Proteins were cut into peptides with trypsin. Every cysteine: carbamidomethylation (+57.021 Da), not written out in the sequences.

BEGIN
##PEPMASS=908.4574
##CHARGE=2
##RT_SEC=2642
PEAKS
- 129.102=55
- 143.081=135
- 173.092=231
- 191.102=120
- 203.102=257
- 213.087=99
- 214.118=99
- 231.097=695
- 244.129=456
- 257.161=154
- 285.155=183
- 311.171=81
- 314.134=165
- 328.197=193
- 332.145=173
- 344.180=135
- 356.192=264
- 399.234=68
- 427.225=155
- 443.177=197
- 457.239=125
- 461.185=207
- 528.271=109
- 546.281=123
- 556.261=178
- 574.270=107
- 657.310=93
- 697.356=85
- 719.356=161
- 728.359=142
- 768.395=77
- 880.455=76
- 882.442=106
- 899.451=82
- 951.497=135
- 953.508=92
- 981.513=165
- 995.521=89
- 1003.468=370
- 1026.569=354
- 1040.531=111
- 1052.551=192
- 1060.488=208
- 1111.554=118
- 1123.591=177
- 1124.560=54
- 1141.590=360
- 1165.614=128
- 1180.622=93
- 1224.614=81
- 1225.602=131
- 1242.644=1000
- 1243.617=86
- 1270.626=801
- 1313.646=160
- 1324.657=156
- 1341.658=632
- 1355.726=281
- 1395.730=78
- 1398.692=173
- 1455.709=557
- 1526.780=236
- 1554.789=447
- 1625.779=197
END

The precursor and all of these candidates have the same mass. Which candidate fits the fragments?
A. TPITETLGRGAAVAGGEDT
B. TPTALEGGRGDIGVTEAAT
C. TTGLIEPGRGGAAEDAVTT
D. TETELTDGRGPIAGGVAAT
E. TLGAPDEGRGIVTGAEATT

D, namely TETELTDGRGPIAGGVAAT.

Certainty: 99%
Assigned peaks: 1242.644 -> y14, 1270.626 -> b12, 231.097 -> b2, 1341.658 -> b13, 1455.709 -> b15, 244.129 -> y3-H2O, 1554.789 -> b16, 1003.468 -> b9, 1141.590 -> y13, 1026.569 -> y12, 1355.726 -> y15, 203.102 -> a2, 1526.780 -> a16, 173.092 -> y2-H2O, 1060.488 -> b10, 461.185 -> b4, 443.177 -> b4-H2O, 285.155 -> internal AGGV, 556.261 -> b5-H2O, 1123.591 -> y13-H2O, 1398.692 -> b14, 332.145 -> b3, 314.134 -> b3-H2O, 719.356 -> b15-H2O(2+), 728.359 -> b15(2+), 143.081 -> internal AA, 344.180 -> internal TEL, 1225.602 -> y14-NH3, 457.239 -> y6-H2O, 546.281 -> y7, 191.102 -> y2, 528.271 -> y7-H2O, 574.270 -> b5, 214.118 -> internal GGV, 213.087 -> b2-H2O, 657.310 -> b6-H2O, 899.451 -> precursor-H2O(2+), 1124.560 -> y13-NH3